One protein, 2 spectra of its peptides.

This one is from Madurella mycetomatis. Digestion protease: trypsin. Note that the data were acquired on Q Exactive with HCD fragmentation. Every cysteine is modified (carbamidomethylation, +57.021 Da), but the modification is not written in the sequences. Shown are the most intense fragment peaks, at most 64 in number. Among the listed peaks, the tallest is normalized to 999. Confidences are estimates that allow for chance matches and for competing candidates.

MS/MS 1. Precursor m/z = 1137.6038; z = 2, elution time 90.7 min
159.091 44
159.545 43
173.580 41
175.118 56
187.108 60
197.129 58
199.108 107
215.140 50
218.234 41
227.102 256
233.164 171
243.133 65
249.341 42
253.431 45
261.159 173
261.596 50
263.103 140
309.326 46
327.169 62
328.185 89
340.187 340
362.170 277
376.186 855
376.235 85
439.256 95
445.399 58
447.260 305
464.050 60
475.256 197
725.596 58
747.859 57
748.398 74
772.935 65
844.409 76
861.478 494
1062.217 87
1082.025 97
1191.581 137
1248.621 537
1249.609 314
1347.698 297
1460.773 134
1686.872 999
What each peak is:
175.118  y1 +R
748.398  y7
861.478  y8 +L
1191.581  y12
1248.621  y13 +G
1347.698  y14 +V
1460.773  y15 +L
1686.872  y17 +PE
261.159  b2 +IF
376.186  b3 +D
475.256  b4 +V
233.164  a2
447.260  a4
197.129  LT-H2O internal
199.108  PE-CO internal
215.140  LT internal
227.102  PE internal
243.133  EL internal
263.103  FD internal
328.185  DVI internal
340.187  IPE internal
362.170  FDV internal
439.256  VIPE internal
Top candidate: IFDVIPELVGGSADLTGSNLTR (high, 99%)

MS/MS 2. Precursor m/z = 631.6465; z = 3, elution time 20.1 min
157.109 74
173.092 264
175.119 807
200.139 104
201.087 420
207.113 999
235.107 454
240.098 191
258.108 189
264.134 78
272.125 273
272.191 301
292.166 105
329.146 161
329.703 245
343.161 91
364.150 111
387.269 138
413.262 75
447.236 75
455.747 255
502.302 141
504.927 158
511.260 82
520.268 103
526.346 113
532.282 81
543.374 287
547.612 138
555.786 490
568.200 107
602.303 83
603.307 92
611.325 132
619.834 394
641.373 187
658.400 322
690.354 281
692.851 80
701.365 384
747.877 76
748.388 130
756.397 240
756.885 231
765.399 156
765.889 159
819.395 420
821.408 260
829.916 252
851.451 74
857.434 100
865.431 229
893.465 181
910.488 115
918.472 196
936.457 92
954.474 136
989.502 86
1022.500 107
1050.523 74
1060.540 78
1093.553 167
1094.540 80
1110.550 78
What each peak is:
175.119  y1 +R
543.374  y4 +LVR
272.191  y4(2+)
658.400  y5 +D
329.703  y5(2+)
910.488  y7 +HD
455.747  y7(2+)
520.268  y8(2+) +E
555.786  y9(2+) +A
619.834  y10(2+) +K
701.365  y11(2+) +Y
765.399  y12(2+) +Q
829.916  y13(2+) +E
865.431  y14(2+) +A
235.107  b2 +YA
364.150  b3 +E
157.109  y1-H2O
413.262  y3-NH3
526.346  y4-NH3
641.373  y5-NH3
756.397  y6-NH3
893.465  y7-NH3
447.236  y7-NH3(2+)
1022.500  y8-NH3
511.260  y8-H2O(2+)
611.325  y10-NH3(2+)
692.851  y11-NH3(2+)
756.885  y12-NH3(2+)
821.408  y13-NH3(2+)
207.113  a2
173.092  AE-CO internal
200.139  KA internal
201.087  AE internal
240.098  EQ-H2O internal
258.108  EQ internal
292.166  YK internal
329.146  AEQ internal
Top candidate: YAEQYKAEHDDLVRR (high, 99%)

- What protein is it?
  Transketolase (MMYC01_200365, A0A175WHS9).

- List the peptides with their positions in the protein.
  YAEQYKAEHDDLVRR (319-333), IFDVIPELVGGSADLTGSNLTR (369-390).

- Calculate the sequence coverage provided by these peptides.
  37 of the 685 residues, or 5%.